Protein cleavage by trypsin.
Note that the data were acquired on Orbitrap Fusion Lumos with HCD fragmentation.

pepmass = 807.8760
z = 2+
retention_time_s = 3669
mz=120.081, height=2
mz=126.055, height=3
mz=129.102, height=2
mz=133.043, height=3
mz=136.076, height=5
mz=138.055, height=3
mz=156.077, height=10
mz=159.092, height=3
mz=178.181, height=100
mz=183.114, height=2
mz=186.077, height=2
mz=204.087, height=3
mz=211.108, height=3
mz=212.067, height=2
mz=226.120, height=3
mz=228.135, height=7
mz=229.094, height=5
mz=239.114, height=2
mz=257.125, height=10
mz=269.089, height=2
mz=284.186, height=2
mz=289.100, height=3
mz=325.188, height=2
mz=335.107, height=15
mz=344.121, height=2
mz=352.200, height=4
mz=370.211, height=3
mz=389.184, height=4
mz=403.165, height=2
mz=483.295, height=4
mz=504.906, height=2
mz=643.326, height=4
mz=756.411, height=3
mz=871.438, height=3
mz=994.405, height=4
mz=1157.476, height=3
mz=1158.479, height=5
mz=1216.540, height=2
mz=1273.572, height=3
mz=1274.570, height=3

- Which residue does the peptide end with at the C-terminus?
  That is histidine (H).

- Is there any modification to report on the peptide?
  Yes, list carbamidomethylation on C6 and carbamidomethylation on C10.

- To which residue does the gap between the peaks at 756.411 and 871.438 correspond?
  The distance between the peaks is 115.027, which fits the residue mass of aspartate (D), 115.027.

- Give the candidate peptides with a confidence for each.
  INNGGC(cam)QDLC(cam)LLTH (confidence 99%)

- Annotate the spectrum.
  133.043 [immonium C(cam)] | 156.077 [y1] | 211.108 [b2-NH3] | 228.135 [b2] | 229.094 [int NGG] | 239.114 [y2-H2O] | 257.125 [y2] | 352.200 [y3-H2O] | 370.211 [y3] | 483.295 [y4] | 643.326 [y5] | 756.411 [y6] | 871.438 [y7] | 1216.540 [y10] | 1273.572 [y11] | 1274.570 [y11 13C]

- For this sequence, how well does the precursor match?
  The error is +5.2 ppm, given a calculated m/z of 807.8718.

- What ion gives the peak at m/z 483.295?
  The ion observed at m/z 483.295 is y4. It represents the last 4 residues (LLTH), charge 1+.